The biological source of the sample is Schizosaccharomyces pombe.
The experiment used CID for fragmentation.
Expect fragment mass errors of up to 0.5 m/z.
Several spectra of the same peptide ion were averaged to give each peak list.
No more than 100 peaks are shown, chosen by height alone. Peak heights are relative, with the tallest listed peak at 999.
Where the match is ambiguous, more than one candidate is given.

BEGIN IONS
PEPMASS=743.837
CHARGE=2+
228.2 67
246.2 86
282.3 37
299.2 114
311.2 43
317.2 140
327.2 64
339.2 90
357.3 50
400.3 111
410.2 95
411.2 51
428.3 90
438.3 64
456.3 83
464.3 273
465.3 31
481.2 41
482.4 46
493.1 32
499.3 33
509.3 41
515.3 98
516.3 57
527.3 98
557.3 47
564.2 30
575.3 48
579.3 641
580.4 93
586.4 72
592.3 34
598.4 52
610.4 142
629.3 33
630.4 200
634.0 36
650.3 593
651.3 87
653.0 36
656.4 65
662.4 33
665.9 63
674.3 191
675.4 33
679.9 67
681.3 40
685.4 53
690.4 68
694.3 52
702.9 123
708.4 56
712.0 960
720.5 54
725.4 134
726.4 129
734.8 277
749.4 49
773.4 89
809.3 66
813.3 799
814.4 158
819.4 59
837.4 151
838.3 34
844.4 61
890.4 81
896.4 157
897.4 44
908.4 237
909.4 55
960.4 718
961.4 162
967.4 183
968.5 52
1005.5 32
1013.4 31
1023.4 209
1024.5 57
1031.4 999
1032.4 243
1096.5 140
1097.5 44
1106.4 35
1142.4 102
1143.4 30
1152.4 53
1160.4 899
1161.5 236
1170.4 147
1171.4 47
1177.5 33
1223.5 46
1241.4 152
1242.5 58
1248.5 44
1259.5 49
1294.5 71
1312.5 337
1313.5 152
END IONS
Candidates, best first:
1. VGAVEAM(ox)YADM(ox)AAR (prob. 0.99)
Elemental formula: C61H99N17O22S2
Intensity explained: 69%
Bond coverage: 13 of 13
Order not shown by the fragments: none
Peak assignments:
y(2)	246.2
a(4) or y(3)-H2O	299.2
y(3)	317.2
b(4)	327.2
a(5)	428.3
b(5)-H2O	438.3
b(5)	456.3
y(4)	464.3
y(4) M+1	465.3
a(6)	499.3
b(6)-H2O	509.3
b(6)	527.3
y(5)	579.3
y(5) M+1	580.4
y(11) 2+	630.4
y(6)	650.3
y(6) M+1	651.3
y(12) 2+	665.9
b(7)	674.3
b(7) M+1	675.4
y(13) 2+	694.3
prec-H2O 2+	734.8
y(7)	813.3
y(7) M+1	814.4
b(8)-H2O	819.4
b(8)	837.4
b(8) M+1	838.3
b(9)-H2O	890.4
b(9)	908.4
b(9) M+1	909.4
y(8)	960.4
y(8) M+1	961.4
b(10)-H2O	1005.5
y(9)-H2O	1013.4
b(10)	1023.4
b(10) M+1	1024.5
y(9)	1031.4
y(9) M+1	1032.4
y(10)-H2O	1142.4
b(11)-H2O	1152.4
y(10)	1160.4
y(10) M+1	1161.5
b(11)	1170.4
b(11) M+1	1171.4
b(12)-H2O	1223.5
b(12)	1241.4
y(11)	1259.5
b(13)-H2O	1294.5
b(13)	1312.5